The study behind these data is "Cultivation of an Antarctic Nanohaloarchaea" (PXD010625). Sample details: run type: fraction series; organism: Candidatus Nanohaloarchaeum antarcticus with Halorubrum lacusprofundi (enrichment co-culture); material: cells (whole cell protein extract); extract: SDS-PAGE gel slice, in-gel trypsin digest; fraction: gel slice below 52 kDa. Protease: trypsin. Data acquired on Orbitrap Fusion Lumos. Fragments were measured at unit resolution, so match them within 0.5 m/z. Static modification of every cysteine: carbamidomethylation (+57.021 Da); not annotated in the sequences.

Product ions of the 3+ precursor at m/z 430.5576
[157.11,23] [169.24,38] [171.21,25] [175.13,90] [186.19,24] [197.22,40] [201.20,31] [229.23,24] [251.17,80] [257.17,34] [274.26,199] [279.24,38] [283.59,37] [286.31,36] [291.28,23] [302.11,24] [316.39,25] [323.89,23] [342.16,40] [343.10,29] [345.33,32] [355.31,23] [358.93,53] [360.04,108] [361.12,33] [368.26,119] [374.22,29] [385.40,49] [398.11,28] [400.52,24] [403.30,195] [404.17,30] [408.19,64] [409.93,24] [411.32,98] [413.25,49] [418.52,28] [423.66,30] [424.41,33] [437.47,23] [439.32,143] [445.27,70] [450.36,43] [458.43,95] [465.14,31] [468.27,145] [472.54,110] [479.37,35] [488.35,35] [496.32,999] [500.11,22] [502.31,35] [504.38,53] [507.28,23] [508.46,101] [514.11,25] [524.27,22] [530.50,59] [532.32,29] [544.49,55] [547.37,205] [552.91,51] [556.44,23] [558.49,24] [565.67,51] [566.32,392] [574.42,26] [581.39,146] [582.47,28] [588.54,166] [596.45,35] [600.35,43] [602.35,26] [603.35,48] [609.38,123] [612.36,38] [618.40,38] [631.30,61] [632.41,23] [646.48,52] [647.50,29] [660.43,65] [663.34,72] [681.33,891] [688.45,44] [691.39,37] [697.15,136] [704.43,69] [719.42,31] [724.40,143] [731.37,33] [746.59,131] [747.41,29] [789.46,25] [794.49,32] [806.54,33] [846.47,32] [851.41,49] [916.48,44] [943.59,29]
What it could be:
1. RGPGAGIDYEVR: secure, 99%
Mods: none
Formula: C55H88N18O18
Calculated mass: 1288.6524 Da
Precursor mass error: -1.1 ppm
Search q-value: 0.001
Annotation: {"y1": 175.13, "a2": 186.19, "y2": 274.26, "b4": 368.26, "y3": 403.30, "y3 iso1": 404.17, "a5": 411.32, "b5": 439.32, "b6": 496.32, "y4": 566.32, "b7": 609.38, "y5-18": 663.34, "y5": 681.33, "b8": 724.40, "y6": 794.49, "y7": 851.41}